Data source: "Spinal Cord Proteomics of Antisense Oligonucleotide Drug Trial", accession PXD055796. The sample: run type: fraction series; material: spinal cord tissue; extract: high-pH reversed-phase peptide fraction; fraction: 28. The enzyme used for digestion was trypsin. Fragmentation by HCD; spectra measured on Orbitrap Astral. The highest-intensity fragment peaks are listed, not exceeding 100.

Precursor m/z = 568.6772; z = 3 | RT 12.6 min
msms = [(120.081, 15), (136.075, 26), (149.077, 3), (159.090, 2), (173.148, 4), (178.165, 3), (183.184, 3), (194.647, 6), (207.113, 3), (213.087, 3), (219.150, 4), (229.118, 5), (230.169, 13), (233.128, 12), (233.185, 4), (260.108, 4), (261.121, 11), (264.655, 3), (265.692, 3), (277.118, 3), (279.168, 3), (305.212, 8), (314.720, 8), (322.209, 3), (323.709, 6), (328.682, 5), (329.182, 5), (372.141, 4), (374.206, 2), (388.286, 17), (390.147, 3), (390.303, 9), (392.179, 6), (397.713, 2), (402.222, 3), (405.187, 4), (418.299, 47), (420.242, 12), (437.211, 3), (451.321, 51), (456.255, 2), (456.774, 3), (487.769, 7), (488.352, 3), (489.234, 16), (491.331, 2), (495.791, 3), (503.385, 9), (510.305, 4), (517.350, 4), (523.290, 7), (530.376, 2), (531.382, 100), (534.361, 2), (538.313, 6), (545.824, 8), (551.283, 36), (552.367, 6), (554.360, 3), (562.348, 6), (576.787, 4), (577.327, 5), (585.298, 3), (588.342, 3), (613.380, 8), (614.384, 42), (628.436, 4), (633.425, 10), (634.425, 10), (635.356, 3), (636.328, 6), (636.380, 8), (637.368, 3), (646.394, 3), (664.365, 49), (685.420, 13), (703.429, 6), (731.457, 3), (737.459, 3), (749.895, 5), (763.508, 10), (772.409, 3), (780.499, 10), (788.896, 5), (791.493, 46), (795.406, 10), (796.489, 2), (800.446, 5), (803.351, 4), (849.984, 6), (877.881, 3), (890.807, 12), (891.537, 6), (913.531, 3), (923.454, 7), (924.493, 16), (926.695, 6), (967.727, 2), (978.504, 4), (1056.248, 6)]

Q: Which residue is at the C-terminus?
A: Lysine, i.e. K.

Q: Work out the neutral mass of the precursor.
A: Taking the proton mass 1.00728 off the m/z and then multiplying by 3 gives 1703.010 Da.

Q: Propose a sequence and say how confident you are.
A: (tmtpro)-IIPYLDAYK(tmtpro)
Conf.: almost certain, 99%

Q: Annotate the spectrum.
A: 451.321 [y1], 614.384 [y2], 685.420 [y3], 800.446 [y4], 913.531 [y5], 418.299 [b1], 531.382 [b2], 628.436 [b3], 791.493 [b4], 635.356 [y8-NH3^2], 390.303 [a1], 503.385 [a2], 763.508 [a4], 374.206 [internal-IPY], 392.179 [internal-YLD], 489.234 [internal-PYLD], 136.075 [Imm-Y], 305.212 [whole tag]